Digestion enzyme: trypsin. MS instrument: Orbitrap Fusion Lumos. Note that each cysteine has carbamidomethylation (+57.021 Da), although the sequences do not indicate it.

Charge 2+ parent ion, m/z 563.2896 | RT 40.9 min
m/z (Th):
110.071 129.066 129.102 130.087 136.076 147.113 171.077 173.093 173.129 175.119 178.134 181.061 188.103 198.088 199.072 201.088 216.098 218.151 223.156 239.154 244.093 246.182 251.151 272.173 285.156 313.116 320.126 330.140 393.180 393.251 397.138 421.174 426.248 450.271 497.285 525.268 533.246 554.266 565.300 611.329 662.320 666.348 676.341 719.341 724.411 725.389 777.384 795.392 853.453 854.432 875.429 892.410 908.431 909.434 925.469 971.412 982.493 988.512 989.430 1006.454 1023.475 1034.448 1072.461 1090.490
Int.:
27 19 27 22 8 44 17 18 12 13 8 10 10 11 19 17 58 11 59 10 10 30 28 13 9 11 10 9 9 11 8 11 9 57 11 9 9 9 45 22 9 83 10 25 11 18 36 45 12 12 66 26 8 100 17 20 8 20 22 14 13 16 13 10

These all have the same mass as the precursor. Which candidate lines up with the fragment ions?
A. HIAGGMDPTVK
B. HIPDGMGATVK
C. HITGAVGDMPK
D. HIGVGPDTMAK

HIGVGPDTMAK, choice D. b and y ions that find a matching peak: 5 for A, 5 for B, 4 for C and 10 for D.

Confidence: 0.99
Ions assigned:
875.429	y9
223.156	a2
147.113	y1
777.384	b8
251.151	b2
110.071	immonium H
129.102	y1-H2O
719.341	y7
130.087	y1-NH3
988.512	y10
218.151	y2
676.341	b7
662.320	y6
908.431	b9
Another precursor seems to contribute: TNNETDGFVK [z=2] - b2 216.098, y2 246.182, b3 330.140, y3 393.251, y4 450.271, y5 565.300, y6 666.348, y7 795.392, y8 909.434, y9 1023.475